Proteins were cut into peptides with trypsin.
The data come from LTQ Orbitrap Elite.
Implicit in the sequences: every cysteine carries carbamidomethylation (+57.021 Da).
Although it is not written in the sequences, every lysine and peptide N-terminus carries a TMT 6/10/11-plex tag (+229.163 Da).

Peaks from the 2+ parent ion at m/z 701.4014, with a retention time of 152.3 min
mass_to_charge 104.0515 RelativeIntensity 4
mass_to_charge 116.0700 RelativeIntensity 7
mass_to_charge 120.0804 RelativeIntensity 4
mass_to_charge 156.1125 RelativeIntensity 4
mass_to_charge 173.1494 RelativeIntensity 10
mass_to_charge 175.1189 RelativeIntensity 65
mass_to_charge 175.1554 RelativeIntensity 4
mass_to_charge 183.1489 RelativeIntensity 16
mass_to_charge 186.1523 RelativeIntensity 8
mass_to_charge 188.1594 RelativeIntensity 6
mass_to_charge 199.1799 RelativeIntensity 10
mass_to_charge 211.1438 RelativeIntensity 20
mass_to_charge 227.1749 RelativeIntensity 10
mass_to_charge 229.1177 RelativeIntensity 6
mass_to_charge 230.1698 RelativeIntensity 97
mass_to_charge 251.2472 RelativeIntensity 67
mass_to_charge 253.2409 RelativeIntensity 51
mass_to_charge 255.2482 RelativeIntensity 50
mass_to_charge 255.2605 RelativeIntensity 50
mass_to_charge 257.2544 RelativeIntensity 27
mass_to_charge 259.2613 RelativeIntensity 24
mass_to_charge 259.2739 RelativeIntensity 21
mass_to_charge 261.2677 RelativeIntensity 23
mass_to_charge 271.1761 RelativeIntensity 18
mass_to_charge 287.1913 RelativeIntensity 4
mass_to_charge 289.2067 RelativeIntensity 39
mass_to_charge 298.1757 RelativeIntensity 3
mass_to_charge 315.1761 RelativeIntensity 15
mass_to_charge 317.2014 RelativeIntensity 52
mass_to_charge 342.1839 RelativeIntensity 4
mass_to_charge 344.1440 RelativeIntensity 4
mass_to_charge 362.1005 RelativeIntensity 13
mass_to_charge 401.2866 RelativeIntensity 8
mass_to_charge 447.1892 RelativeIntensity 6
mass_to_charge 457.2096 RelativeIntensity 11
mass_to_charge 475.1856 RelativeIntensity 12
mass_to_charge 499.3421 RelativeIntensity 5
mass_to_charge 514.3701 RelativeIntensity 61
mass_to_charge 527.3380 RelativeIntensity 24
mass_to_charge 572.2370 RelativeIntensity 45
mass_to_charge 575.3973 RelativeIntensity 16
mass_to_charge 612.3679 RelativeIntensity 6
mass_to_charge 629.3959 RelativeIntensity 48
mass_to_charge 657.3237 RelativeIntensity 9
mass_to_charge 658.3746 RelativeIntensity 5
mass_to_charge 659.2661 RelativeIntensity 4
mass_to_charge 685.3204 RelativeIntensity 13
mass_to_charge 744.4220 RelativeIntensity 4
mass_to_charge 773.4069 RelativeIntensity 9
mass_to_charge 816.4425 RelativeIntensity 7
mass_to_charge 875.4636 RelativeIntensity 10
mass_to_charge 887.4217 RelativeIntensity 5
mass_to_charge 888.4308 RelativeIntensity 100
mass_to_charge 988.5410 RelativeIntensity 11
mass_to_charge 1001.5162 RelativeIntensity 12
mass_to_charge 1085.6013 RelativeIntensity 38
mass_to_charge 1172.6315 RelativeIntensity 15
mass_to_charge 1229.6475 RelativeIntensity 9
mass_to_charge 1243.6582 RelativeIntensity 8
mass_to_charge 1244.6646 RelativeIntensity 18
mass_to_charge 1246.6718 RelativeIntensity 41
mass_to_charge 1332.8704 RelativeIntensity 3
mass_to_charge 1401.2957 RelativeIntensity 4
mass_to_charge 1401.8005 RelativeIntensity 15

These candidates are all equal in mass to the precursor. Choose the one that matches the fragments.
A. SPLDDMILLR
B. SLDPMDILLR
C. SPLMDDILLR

The answer is C, SPLMDDILLR.

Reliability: confident
Peak assignments:
* 175.12 = y1 +R
* 401.29 = y3 +LL
* 514.37 = y4 +I
* 629.40 = y5 +D
* 744.42 = y6 +D
* 875.46 = y7 +M
* 988.54 = y8 +L
* 1085.60 = y9 +P
* 317.20 = b1 +S
* 527.34 = b3 +PL
* 658.37 = b4 +M
* 773.41 = b5 +D
* 888.43 = b6 +D
* 1001.52 = b7 +I
* 271.18 = y2-NH3
* 612.37 = y5-NH3
* 289.21 = a1
* 499.34 = a3
* 1401.80 = parent
* 342.18 = internal PLM
* 344.14 = internal DDI
* 362.10 = internal MDD
* 457.21 = internal PLMD
* 475.19 = internal LMDD
* 572.24 = internal PLMDD
* 685.32 = internal PLMDDI
* 104.05 = imm(M)
* 230.17 = whole tag